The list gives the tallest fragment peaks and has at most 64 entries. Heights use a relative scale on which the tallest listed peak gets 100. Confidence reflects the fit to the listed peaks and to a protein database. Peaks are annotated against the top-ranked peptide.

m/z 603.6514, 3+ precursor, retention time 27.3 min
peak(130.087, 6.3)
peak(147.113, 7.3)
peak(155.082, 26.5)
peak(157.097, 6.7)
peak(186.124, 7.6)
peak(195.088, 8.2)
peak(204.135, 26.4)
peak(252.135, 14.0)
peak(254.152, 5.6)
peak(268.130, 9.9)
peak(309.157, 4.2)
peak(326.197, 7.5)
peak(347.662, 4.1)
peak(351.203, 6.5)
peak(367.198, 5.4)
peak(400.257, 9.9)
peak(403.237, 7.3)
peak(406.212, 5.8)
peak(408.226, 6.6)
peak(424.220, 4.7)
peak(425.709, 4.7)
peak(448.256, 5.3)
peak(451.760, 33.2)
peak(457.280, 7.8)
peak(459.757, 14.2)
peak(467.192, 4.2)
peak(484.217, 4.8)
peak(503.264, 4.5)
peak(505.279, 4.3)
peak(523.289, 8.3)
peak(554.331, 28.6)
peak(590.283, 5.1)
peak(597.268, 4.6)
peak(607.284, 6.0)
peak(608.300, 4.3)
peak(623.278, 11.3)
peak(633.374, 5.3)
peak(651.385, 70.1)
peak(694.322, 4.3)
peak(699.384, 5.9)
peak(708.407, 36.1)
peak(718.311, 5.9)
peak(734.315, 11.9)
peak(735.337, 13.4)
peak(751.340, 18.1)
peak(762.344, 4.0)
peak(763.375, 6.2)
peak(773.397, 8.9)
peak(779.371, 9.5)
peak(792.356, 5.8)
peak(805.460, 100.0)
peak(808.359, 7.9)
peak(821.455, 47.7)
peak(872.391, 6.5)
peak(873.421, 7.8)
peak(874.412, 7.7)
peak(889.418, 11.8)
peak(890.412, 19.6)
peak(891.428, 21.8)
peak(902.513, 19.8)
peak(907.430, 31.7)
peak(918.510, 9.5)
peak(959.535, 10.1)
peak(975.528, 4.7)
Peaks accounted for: 805.460 is y9 | 651.385 is y7 | 708.407 is y8 | 451.760 is y10(2+) | 907.430 is b11 | 554.331 is y6 | 155.082 is GP internal | 204.135 is y2 | 902.513 is y10 | 890.412 is b11-NH3 | 252.135 is GPP internal | 889.418 is b11-H2O | 959.535 is y11 | 268.130 is GPP[+15.9949] internal | 400.257 is y4 | 779.371 is b9 | 457.280 is y5 | 186.124 is y2-H2O | 326.197 is y7(2+) | 403.237 is y9(2+) | 147.113 is y1 | 157.097 is b2 | 408.226 is PGPVG internal | 351.203 is PGPV internal | 130.087 is y1-NH3 | 406.212 is b5-H2O | 254.152 is b3 | 367.198 is b4 | 448.256 is PPGPV internal | 484.217 is PSGNAG internal | 424.220 is b5 | 503.264 is b6-H2O | 505.279 is PPGPVG internal | 608.300 is b7 | 309.157 is GPPG internal | 762.344 is b9-NH3
Rank 1: VGPP[+15.9949]GPSGNAGPPGPPGPVGK
Probability correct: 70%
Neutral mass: 1807.932 Da

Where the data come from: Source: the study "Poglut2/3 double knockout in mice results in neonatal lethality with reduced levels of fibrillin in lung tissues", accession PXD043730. The sample comes from Mus musculus. Proteolytic enzyme: trypsin. Instrument: Q Exactive; fragmentation: HCD.